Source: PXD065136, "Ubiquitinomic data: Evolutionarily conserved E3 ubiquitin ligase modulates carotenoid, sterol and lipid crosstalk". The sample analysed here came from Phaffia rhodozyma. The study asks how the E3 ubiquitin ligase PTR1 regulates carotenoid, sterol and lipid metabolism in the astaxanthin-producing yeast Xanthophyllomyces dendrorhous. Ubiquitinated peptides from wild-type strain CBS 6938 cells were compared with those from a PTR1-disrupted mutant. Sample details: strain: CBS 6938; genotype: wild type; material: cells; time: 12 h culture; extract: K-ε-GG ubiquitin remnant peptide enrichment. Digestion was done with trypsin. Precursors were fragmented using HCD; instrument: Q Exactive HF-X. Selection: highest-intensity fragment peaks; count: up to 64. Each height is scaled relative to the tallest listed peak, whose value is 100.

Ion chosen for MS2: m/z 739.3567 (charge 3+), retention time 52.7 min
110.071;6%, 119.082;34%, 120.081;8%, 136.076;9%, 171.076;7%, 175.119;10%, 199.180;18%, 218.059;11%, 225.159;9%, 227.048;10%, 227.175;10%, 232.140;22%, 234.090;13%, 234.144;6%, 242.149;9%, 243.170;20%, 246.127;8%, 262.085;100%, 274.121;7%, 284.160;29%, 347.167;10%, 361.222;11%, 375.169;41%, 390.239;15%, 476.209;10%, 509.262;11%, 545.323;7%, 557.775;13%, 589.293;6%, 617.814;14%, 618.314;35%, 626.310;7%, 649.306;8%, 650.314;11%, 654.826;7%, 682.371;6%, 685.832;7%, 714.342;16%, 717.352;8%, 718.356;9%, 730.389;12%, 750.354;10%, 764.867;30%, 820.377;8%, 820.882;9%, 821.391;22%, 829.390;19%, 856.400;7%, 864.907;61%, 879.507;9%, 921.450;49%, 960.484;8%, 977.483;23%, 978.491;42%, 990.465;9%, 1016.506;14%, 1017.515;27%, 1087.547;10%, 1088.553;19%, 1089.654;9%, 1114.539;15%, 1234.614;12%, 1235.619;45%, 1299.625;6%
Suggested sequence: TC(+57.02)IIAETGAGQHGVATATAC(+57.02)AR (confidence 99%)
PTMs: carbamidomethylation on C2 and carbamidomethylation on C20
Formula: C89H150N30O32S2
Calculated mass: 2215.0474 Da
Precursor mass error: +0.4 ppm
Cleavages seen: 14 of 21
Organism: Phaffia rhodozyma
Measured neutral mass: 2215.048 Da
Stretches of unproven order: T1-C2, G10-Q11, G13-V14, A17-A21
Peak labels:
110.071;6% "imm(H)", 119.082;34% "?", 120.081;8% "?", 136.076;9% "?", 171.076;7% "?", 175.119;10% "y1", 199.180;18% "int II-28", 218.059;11% "?", 225.159;9% "?", 227.048;10% "?", 227.175;10% "int II", 232.140;22% "?", 234.090;13% "a2", 234.144;6% "?", 242.149;9% "?", 243.170;20% "?", 246.127;8% "int C(+57.02)I-28", 262.085;100% "b2", 274.121;7% "int C(+57.02)I", 284.160;29% "?", 347.167;10% "?", 361.222;11% "?", 375.169;41% "b3", 390.239;15% "?", 476.209;10% "?", 509.262;11% "?", 545.323;7% "?", 557.775;13% "y11^2", 589.293;6% "?", 617.814;14% "?", 618.314;35% "?", 626.310;7% "?", 649.306;8% "y6", 650.314;11% "y13^2", 654.826;7% "?", 682.371;6% "?", 685.832;7% "y14^2", 714.342;16% "y15^2", 717.352;8% "?", 718.356;9% "?", 730.389;12% "?", 750.354;10% "y7", 764.867;30% "y16^2", 820.377;8% "y17-18^2", 820.882;9% "y17-17^2", 821.391;22% "y8", 829.390;19% "y17^2", 856.400;7% "y18-17^2", 864.907;61% "y18^2", 879.507;9% "?", 921.450;49% "y19^2", 960.484;8% "?", 977.483;23% "y10", 978.491;42% "?", 990.465;9% "?", 1016.506;14% "?", 1017.515;27% "?", 1087.547;10% "?", 1088.553;19% "?", 1089.654;9% "?", 1114.539;15% "y11", 1234.614;12% "?", 1235.619;45% "?", 1299.625;6% "y13"